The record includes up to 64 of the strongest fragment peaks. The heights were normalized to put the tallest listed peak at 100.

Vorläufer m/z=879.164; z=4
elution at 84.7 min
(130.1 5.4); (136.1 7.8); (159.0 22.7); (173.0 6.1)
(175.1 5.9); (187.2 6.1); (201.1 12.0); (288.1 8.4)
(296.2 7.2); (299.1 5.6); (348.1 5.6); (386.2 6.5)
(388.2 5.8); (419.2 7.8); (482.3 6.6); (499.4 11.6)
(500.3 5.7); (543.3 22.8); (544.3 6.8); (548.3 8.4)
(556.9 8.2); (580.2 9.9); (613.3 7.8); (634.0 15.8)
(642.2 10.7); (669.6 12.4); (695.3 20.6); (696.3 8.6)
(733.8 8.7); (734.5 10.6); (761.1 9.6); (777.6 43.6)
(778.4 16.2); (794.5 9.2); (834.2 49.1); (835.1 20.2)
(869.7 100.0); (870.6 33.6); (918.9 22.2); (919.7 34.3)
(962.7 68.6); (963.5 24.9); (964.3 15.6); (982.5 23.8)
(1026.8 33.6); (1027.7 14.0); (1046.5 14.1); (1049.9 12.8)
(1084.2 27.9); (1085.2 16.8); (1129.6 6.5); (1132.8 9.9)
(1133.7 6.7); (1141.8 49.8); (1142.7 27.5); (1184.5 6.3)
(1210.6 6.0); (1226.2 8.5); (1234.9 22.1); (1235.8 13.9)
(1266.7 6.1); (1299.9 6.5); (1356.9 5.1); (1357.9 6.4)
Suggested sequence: LSLGQSCLDEWDDGASVALSEAHSQFSHPSLAR
Reliability: 0.99
Modified residues: none | Share of listed intensity explained: 58% | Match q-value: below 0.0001 | Protein match: Unconventional myosin-XVIIIa (Myo18a, A0A4Y5WWJ7) | Taxon: Mus musculus | Neutral mass: 3512.627 Da | Order taken from the database: L1-S2, L3-Q5, S6-L8, D9-E10, G14-A15, S24-H28, P29-A32
Interpreted peaks: imm W 159.0, a2 173.0, y1 175.1, b2 201.1, b3-H2O 296.2, b5-NH3 482.3, b5 499.4, y5 543.3, y5+i 544.3, y16³⁺ 580.2, y17³⁺ 613.3, y11²⁺ 634.0, y18³⁺ 642.2, y12²⁺ 669.6, y13²⁺ 733.8, y14²⁺ 777.6, y15²⁺ 834.2, y16²⁺ 869.7, y17²⁺ 918.9, y18²⁺ 962.7, y20²⁺ 1026.8, b10 1046.5, y21²⁺ 1084.2, y10 1129.6, y22²⁺ 1141.8, y23²⁺ 1234.9, y11 1266.7, y25²⁺ 1356.9

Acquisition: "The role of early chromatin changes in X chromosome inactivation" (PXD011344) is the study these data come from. Sample origin: Mus musculus. Experimental condition: strain: TX1072 female embryonic stem cell line or derived clone; material: embryonic stem cell nuclear extract; extract: anti-FLAG immunoprecipitation, on-bead digest. Digestion was done with trypsin. Spectra from Orbitrap Fusion, fragmentation method HCD. MS2 resolution: low (0.5 m/z tolerance).